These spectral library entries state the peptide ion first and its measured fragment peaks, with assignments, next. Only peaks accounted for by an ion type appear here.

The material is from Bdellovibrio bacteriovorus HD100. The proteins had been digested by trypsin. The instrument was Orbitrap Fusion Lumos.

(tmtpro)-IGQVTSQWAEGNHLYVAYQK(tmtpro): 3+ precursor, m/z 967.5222
m/z:813.48 | height:100 | id:y4
m/z:1075.61 | height:86 | id:y6
m/z:856.94 | height:70 | id:b13 2+
m/z:742.44 | height:70 | id:y3
m/z:451.32 | height:67 | id:y1
m/z:912.55 | height:66 | id:y5
m/z:603.38 | height:50 | id:b3
m/z:913.98 | height:50 | id:b14 2+ isotope
m/z:579.38 | height:47 | id:y2
m/z:418.30 | height:46 | id:b1
m/z:1018.58 | height:44 | id:b7
m/z:995.51 | height:42 | id:b15 2+ isotope
m/z:702.45 | height:32 | id:b4
m/z:1576.81 | height:32 | id:b12 isotope
m/z:803.49 | height:27 | id:b5
m/z:995.01 | height:27 | id:b15 2+
m/z:1188.69 | height:26 | id:y7
m/z:913.48 | height:26 | id:b14 2+
m/z:1575.80 | height:24 | id:b12
m/z:305.21 | height:23 | id:tag ion
m/z:1204.67 | height:22 | id:b8
m/z:1044.54 | height:22 | id:b16 2+
m/z:1275.71 | height:18 | id:b9
m/z:1405.74 | height:15 | id:b10 isotope
m/z:309.13 | height:14 | id:GNH internal
m/z:422.21 | height:12 | id:GNHL internal
m/z:475.32 | height:11 | id:b2
m/z:251.15 | height:10 | id:HL internal
m/z:1404.75 | height:9 | id:b10
m/z:1000.57 | height:9 | id:b7-H2O
m/z:562.35 | height:8 | id:y2-NH3
m/z:785.48 | height:8 | id:b5-H2O
Estimated confidence: very strong, 99%

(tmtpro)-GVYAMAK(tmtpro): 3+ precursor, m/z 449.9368
m/z:624.37 | height:100 | id:b3
m/z:522.36 | height:91 | id:y2
m/z:461.30 | height:89 | id:b2
m/z:695.40 | height:67 | id:b4
m/z:305.21 | height:34 | id:tag ion
m/z:362.24 | height:23 | id:b1
m/z:653.40 | height:23 | id:y3
m/z:433.31 | height:17 | id:a2
m/z:667.41 | height:16 | id:a4
m/z:596.37 | height:14 | id:a3
Estimated confidence: strong, 95%

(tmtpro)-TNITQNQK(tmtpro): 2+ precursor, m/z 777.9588
m/z:769.45 | height:100 | id:prec-NH3 2+
m/z:633.39 | height:98 | id:b3
m/z:693.42 | height:96 | id:y3
m/z:922.53 | height:93 | id:y5
m/z:520.30 | height:86 | id:b2
m/z:734.44 | height:81 | id:b4
m/z:451.32 | height:75 | id:y1
m/z:406.26 | height:60 | id:b1
m/z:579.38 | height:56 | id:y2
m/z:821.48 | height:54 | id:y4
m/z:605.40 | height:54 | id:a3
m/z:976.54 | height:51 | id:b6
m/z:305.21 | height:50 | id:tag ion
m/z:862.50 | height:44 | id:b5
m/z:804.46 | height:41 | id:y4-NH3
m/z:1104.60 | height:35 | id:b7
m/z:1149.66 | height:33 | id:y7
m/z:1035.62 | height:20 | id:y6
m/z:768.95 | height:19 | id:prec-H2O 2+
m/z:378.27 | height:15 | id:a1
m/z:230.11 | height:14 | id:TQ internal
Estimated confidence: very strong, 99%